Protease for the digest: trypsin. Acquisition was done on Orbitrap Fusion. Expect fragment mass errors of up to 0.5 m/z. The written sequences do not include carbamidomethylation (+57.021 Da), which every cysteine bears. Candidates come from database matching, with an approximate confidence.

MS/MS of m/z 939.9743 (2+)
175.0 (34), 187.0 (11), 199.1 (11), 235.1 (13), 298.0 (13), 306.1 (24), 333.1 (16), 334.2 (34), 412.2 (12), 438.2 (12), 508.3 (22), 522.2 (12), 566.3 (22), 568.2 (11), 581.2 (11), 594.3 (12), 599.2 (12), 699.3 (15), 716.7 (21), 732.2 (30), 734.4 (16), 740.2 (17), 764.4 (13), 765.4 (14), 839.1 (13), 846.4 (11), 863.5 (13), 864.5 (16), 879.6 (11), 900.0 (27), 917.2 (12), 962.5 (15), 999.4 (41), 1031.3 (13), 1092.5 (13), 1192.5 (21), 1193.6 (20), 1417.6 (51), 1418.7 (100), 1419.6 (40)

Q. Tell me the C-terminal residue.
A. The residue is arginine (R).

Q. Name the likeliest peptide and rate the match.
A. FWQPQTEVELIAFDR 99%

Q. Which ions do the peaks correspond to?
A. 1417.6 is y12 | 999.4 is b8-NH3 | 334.2 is b2 | 175.0 is y1 | 306.1 is a2 | 508.3 is y4 | 1192.5 is y10 | 1193.6 is y10 isotope | 734.4 is y6 | 962.5 is y8 | 863.5 is y7 | 764.4 is y13-H2O++ | 846.4 is y7-NH3

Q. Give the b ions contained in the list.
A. b2.